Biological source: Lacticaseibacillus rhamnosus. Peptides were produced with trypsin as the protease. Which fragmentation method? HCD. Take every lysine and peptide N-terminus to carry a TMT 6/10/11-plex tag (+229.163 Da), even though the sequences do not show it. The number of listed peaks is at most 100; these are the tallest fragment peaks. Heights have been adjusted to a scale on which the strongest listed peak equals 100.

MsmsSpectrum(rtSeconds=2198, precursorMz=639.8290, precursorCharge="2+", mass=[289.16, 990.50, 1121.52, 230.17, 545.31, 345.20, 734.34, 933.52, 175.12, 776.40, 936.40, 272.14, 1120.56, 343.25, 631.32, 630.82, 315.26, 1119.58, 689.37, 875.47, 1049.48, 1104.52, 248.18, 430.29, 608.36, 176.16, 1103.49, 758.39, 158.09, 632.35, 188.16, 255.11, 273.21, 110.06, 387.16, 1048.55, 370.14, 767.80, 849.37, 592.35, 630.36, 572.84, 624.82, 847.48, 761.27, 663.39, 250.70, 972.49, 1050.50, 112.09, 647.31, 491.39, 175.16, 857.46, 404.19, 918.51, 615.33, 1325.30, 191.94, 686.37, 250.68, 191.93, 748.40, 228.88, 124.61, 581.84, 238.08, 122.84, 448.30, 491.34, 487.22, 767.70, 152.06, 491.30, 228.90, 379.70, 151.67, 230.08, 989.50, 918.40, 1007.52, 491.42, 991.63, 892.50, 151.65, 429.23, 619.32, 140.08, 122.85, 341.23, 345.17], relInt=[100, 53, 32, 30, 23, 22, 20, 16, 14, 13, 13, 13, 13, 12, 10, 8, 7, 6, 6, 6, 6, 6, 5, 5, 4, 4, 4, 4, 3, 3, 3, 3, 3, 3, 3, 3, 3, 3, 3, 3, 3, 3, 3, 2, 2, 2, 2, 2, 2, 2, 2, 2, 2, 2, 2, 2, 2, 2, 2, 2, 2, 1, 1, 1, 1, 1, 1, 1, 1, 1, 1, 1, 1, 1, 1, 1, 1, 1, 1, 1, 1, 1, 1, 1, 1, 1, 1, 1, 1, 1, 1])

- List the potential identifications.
  LSDSGSVDNR
How sure: 99%

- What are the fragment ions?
  imm R-NH3 (112.09); y1-NH3 (158.09); y1 (175.12); DN internal (230.08); intact tag (230.17); y2-NH3 (272.14); y2 (289.16); a1 (315.26); b1 (343.25); y3-NH3 (387.16); y3 (404.19); b2 (430.29); b3 (545.31); p-H2O++ (630.82); p-NH3++ (631.32); b4 (632.35); y6 (647.31); b5 (689.37); y7 (734.34); a6 (748.40); b6-H2O (758.39); b6 (776.40); a7 (847.48); y8 (849.37); b7-H2O (857.46); b7 (875.47); y9-H2O (918.40); y9 (936.40); b8-H2O (972.49); b8 (990.50)